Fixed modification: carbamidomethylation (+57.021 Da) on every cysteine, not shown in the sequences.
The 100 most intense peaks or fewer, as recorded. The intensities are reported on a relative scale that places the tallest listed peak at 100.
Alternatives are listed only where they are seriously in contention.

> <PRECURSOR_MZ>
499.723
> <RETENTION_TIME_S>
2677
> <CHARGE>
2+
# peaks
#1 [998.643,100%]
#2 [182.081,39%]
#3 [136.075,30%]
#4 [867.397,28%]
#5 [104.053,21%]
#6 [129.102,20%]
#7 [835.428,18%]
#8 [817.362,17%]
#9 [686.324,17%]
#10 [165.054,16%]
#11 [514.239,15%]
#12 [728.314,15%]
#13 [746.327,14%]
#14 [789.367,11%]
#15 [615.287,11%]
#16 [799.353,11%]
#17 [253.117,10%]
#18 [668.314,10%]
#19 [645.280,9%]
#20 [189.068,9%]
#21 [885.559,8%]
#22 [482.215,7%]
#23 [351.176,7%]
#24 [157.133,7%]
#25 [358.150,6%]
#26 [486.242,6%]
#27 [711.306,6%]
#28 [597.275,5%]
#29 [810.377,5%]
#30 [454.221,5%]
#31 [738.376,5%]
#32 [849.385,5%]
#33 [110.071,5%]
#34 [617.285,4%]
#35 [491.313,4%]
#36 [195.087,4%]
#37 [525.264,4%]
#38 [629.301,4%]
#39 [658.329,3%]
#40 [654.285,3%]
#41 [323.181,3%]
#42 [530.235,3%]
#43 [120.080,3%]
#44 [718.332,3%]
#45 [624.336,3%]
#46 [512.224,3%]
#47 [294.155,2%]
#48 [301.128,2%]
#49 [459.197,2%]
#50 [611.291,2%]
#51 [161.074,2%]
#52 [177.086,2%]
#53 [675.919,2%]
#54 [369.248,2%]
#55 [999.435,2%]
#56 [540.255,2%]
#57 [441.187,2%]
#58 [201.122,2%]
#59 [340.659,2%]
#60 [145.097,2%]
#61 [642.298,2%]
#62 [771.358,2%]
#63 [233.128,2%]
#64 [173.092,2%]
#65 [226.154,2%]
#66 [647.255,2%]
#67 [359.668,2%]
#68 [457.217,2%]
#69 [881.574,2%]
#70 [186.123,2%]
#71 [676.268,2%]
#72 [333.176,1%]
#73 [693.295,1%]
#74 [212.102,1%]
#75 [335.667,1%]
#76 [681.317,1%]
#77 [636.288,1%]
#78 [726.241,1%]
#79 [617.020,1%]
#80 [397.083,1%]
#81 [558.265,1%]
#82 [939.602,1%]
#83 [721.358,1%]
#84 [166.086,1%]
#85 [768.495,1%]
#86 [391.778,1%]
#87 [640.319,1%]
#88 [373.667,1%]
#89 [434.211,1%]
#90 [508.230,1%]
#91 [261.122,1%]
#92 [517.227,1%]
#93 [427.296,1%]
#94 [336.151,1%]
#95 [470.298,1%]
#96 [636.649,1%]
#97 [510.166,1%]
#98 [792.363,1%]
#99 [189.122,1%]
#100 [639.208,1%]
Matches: {"MGVGHYTAY": "99%"}
Chemical formula: C45H63N11O13S
Calculated monoisotopic mass: 997.4328 Da
Share of listed intensity explained: 46%
Assignments:
m/z 104.053: imm. M
m/z 110.071: imm. H
m/z 136.075: imm. Y
m/z 161.074: a2
m/z 182.081: y1
m/z 189.068: b2
m/z 253.117: y2
m/z 294.155: int VGH
m/z 336.151: y3-H2O
m/z 351.176: int GVGH
m/z 358.150: int GHY
m/z 373.667: b7 2+
m/z 454.221: a5
m/z 457.217: int VGHY
m/z 459.197: int GHYT
m/z 482.215: b5
m/z 517.227: y4
m/z 617.285: a6
m/z 645.280: b6
m/z 654.285: y5
m/z 693.295: y6-H2O
m/z 711.306: y6
m/z 718.332: a7
m/z 728.314: b7-H2O
m/z 746.327: b7
m/z 789.367: a8
m/z 792.363: y7-H2O
m/z 799.353: b8-H2O
m/z 810.377: y7
m/z 817.362: b8
m/z 849.385: y8-H2O
m/z 867.397: y8
Probably co-isolated: YPNVGKSSF [z=2] - y1 166.086, b2 261.122, y5 525.264, y6 624.336, y7 738.376, y8 835.428

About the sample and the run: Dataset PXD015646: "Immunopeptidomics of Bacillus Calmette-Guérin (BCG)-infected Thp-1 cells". Recorded for this sample: organism: Homo sapiens infected with Mycobacterium bovis BCG; strain: THP-1; material: macrophage-like cells (PMA-differentiated); treatment: infection with BCG-GFP; extract: HLA class I-bound peptides (W6/32 immunoprecipitation); fraction: pooled odd HPLC fractions. The peptides were analyzed without enzymatic digestion. What were the spectra measured on? Orbitrap Fusion Lumos.